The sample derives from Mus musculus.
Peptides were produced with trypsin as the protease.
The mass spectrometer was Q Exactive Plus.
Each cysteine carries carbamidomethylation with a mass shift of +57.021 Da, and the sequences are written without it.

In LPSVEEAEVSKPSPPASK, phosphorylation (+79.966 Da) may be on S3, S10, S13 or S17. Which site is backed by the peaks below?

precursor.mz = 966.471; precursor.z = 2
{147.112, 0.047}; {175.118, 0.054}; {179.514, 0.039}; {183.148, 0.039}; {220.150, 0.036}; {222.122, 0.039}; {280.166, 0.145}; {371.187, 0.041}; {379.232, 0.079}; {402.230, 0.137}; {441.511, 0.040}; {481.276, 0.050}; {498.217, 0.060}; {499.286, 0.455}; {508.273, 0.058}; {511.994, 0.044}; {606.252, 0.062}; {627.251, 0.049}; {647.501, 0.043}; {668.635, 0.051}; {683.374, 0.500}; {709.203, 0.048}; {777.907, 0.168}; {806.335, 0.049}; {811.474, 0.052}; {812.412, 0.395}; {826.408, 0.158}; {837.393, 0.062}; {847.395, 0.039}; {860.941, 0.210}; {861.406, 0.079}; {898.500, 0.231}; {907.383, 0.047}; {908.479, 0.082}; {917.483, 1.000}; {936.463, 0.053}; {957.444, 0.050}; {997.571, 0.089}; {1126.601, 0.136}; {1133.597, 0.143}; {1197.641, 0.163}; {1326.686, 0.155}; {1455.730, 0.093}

The evidence from y15++ at 777.907, y9 at 898.500 and y12 at 1197.641 fits S3 and not S10. Putting the modification on S3 matches y7 at 683.374, y15++ at 777.907 and y9 at 898.500; putting it on S13 does not. Ion(s) y5 at 499.286, y7 at 683.374 and y9 at 898.500: match for S3, no match for S17. The modification is on S3: LPS(+79.97)VEEAEVSKPSPPASK.

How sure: 0.99
Explained peaks:
147.112: y1
183.148: a2
280.166: b3-H3PO4
379.232: b4-H3PO4
402.230: y4
481.276: y5-H2O
499.286: y5
508.273: b5-H3PO4
606.252: b5
683.374: y7
777.907: y15++
806.335: b7
811.474: y8
812.412: y16-H3PO4++
837.393: b8-H3PO4
860.941: y17-H3PO4++
861.406: y16++
898.500: y9
917.483: parent-H3PO4++
936.463: b9-H3PO4
997.571: y10
1126.601: y11
1197.641: y12
1326.686: y13
1455.730: y14